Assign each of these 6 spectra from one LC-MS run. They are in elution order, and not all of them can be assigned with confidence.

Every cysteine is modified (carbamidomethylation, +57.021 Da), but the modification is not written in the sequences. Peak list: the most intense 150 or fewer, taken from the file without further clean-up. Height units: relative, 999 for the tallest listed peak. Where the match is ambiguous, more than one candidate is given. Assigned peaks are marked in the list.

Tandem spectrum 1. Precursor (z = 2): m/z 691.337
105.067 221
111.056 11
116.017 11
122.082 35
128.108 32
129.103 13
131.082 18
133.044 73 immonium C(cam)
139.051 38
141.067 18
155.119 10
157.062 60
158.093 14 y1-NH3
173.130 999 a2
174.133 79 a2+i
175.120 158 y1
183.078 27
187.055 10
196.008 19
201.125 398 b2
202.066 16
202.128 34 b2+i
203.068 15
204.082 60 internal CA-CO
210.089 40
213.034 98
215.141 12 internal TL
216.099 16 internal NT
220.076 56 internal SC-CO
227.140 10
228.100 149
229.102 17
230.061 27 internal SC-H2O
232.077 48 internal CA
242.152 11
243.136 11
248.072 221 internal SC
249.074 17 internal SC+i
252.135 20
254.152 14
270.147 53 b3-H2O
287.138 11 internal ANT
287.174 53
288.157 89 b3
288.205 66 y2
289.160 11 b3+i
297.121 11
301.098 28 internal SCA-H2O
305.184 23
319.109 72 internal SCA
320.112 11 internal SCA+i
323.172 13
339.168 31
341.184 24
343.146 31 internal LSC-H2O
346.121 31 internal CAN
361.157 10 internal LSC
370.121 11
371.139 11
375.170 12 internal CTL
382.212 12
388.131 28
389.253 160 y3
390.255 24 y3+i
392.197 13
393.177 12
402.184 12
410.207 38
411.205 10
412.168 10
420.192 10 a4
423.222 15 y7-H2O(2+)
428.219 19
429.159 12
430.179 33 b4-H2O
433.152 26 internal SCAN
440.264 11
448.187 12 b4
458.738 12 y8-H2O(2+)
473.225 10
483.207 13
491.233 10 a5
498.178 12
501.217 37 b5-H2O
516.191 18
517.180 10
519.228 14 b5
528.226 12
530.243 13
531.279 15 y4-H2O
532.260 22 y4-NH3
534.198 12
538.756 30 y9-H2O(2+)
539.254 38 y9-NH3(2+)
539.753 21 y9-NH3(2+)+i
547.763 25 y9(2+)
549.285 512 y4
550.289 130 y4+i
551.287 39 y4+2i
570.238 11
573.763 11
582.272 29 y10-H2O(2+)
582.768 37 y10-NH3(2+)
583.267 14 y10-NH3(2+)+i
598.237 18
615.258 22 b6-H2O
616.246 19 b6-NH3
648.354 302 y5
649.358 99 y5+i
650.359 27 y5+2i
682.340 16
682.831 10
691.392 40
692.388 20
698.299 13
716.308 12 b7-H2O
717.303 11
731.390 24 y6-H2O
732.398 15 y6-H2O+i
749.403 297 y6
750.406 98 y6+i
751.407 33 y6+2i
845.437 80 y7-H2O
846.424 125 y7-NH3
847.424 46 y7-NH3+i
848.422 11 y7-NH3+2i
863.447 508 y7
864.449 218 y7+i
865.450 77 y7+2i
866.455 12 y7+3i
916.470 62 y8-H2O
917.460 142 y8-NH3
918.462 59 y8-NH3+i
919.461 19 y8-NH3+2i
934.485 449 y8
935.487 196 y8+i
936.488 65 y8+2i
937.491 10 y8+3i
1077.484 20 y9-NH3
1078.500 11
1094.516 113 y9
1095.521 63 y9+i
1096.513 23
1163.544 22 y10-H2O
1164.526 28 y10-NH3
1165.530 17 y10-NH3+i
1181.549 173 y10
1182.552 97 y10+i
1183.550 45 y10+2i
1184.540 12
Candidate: SLSCANTVCTLR
Certainty: near certain, 99%
Other possibilities: none

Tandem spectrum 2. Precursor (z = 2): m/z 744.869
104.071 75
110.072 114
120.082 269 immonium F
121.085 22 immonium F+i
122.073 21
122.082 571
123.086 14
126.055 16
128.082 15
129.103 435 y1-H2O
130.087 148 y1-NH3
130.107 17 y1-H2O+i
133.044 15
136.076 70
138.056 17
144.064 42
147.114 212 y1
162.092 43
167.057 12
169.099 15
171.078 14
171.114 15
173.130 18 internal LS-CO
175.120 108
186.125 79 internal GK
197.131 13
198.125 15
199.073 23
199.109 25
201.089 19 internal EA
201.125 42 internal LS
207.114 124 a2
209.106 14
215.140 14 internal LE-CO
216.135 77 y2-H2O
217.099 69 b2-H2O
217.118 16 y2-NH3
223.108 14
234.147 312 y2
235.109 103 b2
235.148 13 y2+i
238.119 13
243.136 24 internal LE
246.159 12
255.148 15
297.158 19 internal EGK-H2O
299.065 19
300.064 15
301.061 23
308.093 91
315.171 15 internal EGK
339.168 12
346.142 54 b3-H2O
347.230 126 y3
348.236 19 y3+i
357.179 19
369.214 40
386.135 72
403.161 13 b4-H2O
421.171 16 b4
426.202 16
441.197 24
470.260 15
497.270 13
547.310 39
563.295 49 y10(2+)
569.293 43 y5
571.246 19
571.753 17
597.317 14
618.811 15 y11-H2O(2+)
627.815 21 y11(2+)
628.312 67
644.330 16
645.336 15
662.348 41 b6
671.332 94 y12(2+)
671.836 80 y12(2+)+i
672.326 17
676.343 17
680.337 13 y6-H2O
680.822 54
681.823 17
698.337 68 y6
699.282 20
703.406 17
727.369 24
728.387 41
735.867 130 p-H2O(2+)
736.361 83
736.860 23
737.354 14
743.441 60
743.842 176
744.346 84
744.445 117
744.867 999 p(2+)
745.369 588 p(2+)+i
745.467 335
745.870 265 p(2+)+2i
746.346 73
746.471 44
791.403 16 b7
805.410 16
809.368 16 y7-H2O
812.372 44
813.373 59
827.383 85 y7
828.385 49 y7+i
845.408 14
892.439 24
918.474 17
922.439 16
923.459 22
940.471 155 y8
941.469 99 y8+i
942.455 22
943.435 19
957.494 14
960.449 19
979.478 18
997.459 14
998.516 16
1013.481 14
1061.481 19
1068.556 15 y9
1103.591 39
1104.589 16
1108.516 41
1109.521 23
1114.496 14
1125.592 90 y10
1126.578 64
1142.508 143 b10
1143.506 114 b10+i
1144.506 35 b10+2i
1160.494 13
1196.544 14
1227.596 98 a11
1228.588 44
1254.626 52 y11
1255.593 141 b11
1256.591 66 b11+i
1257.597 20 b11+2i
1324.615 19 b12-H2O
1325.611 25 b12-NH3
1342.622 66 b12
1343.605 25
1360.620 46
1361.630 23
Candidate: FSEGKLEEAELSK and a sodium ion in place of a proton (+21.982 Da), position not fixed by the fragments
Certainty: very likely, 90%
Other possibilities: none

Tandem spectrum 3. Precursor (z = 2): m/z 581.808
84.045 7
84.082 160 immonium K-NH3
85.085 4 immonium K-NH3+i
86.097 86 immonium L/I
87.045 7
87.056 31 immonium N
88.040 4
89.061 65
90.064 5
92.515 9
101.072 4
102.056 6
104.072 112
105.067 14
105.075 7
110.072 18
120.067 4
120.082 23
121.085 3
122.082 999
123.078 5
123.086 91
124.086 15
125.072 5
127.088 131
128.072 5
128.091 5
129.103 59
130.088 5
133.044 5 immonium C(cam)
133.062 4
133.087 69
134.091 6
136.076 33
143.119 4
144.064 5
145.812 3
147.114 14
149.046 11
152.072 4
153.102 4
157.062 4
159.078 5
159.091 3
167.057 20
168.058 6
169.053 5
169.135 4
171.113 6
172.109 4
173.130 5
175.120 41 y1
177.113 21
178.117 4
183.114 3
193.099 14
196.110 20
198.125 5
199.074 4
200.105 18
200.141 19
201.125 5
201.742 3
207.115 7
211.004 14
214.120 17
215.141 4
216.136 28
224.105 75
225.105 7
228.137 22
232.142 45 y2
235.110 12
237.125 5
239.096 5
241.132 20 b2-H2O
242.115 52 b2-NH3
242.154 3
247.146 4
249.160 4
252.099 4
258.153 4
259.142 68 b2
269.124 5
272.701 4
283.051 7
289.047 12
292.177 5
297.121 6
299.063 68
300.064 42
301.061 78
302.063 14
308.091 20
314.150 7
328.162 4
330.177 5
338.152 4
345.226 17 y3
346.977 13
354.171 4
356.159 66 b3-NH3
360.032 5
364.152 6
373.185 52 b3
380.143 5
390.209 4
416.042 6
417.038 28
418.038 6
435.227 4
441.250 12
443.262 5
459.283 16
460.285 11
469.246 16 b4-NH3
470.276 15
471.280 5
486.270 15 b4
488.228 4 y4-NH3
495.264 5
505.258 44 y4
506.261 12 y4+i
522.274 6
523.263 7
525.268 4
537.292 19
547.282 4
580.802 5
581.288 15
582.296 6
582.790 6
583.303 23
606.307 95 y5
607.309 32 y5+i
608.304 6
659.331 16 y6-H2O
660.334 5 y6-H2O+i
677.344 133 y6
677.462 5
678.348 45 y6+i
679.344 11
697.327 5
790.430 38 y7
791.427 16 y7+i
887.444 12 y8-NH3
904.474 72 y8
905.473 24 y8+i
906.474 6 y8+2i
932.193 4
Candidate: [Carbamyl]-SKNLATCLGR
Certainty: toss-up, 50%
Other possibilities: SK[Carbamyl]NLATCLGR (long shot, 35%)
The peaks do not settle the modification site.

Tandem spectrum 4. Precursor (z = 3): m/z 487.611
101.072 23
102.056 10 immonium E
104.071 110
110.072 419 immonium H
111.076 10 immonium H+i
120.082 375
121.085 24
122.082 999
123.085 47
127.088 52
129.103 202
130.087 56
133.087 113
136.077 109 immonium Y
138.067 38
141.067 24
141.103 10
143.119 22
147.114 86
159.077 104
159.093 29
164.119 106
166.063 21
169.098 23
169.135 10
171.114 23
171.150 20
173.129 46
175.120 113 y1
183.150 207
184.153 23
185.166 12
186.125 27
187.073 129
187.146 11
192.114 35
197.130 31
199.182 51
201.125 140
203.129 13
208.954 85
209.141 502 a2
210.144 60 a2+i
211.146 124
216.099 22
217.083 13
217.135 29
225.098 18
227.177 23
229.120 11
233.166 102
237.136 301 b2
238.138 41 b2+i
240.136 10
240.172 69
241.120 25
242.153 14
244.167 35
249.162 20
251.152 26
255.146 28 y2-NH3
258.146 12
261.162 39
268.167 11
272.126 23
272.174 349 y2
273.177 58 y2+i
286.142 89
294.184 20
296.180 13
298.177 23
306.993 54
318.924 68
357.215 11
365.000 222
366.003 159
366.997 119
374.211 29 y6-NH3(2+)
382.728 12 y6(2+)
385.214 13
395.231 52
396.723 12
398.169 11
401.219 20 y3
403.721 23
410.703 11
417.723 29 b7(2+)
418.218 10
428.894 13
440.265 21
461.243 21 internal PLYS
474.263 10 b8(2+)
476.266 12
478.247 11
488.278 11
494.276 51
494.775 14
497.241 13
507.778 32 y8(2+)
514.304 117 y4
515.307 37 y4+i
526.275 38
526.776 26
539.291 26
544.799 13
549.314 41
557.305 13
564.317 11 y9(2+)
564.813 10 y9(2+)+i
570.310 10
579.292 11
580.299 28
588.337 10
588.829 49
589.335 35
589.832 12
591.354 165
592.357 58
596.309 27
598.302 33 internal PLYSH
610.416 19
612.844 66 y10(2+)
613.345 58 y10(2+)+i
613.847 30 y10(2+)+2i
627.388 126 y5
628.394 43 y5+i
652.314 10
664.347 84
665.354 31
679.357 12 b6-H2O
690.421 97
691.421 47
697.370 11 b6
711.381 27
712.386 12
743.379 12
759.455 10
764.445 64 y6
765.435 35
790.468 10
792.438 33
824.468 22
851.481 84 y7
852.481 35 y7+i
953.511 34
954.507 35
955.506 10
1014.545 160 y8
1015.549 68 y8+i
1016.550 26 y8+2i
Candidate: HVPLYSHLLEPR
Certainty: toss-up, 45%
Other possibilities: HVPIYSHLLEPR (toss-up, 45%); HVPLYSHILEPR (long shot, 10%)
These differ only by I and L, which have the same mass.

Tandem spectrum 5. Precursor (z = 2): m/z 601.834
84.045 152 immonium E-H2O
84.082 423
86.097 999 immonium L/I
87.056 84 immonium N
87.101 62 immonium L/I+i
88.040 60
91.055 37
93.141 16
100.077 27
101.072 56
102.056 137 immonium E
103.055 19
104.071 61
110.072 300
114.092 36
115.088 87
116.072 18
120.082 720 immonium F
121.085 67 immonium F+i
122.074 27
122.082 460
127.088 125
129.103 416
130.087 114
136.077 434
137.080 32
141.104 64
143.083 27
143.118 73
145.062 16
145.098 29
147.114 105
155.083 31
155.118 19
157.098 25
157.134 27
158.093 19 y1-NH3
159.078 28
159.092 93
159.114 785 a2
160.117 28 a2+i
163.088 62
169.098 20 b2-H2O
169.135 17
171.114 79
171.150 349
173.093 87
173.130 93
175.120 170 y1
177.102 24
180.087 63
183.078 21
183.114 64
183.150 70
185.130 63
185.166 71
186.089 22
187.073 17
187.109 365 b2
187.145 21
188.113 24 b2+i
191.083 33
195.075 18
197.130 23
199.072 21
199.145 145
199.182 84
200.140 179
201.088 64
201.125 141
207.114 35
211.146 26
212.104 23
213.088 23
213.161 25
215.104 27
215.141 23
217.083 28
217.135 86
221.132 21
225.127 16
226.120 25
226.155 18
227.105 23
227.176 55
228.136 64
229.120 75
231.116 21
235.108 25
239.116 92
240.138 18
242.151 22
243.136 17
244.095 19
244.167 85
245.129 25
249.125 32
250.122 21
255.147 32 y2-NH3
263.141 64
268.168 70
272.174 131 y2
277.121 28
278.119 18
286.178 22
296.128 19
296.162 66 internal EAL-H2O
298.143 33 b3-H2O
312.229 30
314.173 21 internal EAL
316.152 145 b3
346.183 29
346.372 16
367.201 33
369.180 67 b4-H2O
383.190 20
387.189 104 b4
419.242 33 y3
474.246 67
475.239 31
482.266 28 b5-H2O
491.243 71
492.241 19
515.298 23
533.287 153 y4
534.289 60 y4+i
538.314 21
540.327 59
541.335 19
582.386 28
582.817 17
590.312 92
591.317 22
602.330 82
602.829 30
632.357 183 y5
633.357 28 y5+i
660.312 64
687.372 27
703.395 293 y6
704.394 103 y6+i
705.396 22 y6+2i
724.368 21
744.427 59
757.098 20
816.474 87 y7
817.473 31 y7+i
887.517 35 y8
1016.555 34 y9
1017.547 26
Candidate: SVEALAVNFPR
Certainty: near certain, 99%
Other possibilities: none

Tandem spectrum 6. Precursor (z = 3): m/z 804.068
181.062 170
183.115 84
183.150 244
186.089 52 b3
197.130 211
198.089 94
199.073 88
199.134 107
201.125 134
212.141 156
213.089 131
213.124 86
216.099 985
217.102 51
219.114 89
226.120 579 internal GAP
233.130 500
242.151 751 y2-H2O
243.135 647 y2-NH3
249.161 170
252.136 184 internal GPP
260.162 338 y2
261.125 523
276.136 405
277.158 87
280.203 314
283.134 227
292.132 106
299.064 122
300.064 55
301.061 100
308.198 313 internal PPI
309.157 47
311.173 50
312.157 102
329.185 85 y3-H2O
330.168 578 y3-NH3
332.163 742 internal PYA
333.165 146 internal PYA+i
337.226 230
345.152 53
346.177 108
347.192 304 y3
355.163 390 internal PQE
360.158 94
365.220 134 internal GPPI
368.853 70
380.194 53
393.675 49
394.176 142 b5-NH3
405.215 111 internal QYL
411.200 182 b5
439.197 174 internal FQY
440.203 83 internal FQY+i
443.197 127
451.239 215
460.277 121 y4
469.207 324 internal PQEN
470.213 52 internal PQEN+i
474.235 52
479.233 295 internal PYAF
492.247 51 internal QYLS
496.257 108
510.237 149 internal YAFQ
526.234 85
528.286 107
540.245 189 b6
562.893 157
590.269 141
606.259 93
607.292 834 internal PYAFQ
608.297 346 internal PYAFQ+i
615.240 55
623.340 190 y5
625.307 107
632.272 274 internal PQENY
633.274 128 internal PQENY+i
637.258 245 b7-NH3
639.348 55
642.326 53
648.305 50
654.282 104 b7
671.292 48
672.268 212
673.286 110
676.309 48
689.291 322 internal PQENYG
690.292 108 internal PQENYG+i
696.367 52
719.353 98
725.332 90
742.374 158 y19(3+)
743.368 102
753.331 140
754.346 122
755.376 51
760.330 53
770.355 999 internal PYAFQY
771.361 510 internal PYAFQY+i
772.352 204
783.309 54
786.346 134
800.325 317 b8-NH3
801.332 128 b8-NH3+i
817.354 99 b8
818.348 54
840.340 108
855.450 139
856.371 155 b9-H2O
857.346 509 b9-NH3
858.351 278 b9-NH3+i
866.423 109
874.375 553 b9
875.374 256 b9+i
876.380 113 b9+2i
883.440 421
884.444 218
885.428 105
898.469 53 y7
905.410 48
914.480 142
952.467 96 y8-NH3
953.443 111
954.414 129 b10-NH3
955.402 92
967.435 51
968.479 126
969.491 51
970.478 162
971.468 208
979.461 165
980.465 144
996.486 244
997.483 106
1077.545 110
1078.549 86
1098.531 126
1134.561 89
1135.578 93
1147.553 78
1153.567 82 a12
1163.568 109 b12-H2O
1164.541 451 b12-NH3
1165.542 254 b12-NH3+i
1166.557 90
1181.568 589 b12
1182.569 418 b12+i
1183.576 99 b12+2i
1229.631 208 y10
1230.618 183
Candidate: GGAPQENYGPPIPYAFQYLSQL
Certainty: very likely, 90%
Other possibilities: none

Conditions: The study's record names Ixodes scapularis and Oryctolagus cuniculus. The study identifies proteins forming the inner core layer of Ixodes scapularis attachment cement, aiming to find targets whose disruption would prevent tick feeding. Cement was isolated by laser-capture microdissection from cryosections of rabbit skin biopsies at sites where adult female ticks had been attached for 6 h or 24 h, and proteins were identified by LC-MS/MS, with unfed tick mouthparts used for comparison. Laser-captured cement from skin cryosections extracted in urea buffer, reduced (TCEP), alkylated (iodoacetamide), trypsin-digested in solution; nanoflow reversed-phase C18 LC-MS/MS on Easy NanoLC II with Q Exactive, searched against tick and rabbit proteins. Conditions of this sample: extract: urea protein extract, trypsin digest. Enzyme: trypsin. Recorded on Q Exactive HF.